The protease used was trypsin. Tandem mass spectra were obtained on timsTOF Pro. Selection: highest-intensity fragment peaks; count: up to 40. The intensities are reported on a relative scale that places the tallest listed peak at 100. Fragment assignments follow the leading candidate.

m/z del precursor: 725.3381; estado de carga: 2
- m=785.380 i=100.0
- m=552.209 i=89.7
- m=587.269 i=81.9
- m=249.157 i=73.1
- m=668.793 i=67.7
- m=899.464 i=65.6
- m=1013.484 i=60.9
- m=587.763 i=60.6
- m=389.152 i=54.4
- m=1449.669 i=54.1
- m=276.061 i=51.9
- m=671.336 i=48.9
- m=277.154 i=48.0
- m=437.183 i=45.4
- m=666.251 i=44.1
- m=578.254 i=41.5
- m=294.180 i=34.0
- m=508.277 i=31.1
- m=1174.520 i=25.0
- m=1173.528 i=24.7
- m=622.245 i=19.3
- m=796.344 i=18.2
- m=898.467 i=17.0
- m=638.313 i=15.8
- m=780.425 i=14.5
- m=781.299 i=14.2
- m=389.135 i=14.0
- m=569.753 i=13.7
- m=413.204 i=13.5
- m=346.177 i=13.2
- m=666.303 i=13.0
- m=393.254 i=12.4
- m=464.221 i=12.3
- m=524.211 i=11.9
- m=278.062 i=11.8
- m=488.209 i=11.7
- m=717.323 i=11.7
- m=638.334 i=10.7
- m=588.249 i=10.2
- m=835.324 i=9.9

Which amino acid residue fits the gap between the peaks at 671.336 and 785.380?
With a residue mass of 114.043, asparagine (N) matches the gap of 114.044.

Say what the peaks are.
249.157 is a2, 276.061 is int C[+57.0215]D, 277.154 is b2, 294.180 is y2, 393.254 is y3, 437.183 is b3, 508.277 is y4, 524.211 is a4, 552.209 is b4, 578.254 is y9-H2O^2+, 587.269 is y9^2+, 668.793 is y10^2+, 671.336 is y5, 785.380 is y6, 898.467 is y7, 1013.484 is y8, 1173.528 is y9, 1449.669 is precursor

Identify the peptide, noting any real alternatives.
- LYC[+57.0215]DINYDVFK (confidence 0.99)

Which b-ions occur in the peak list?
b2, b3 and b4.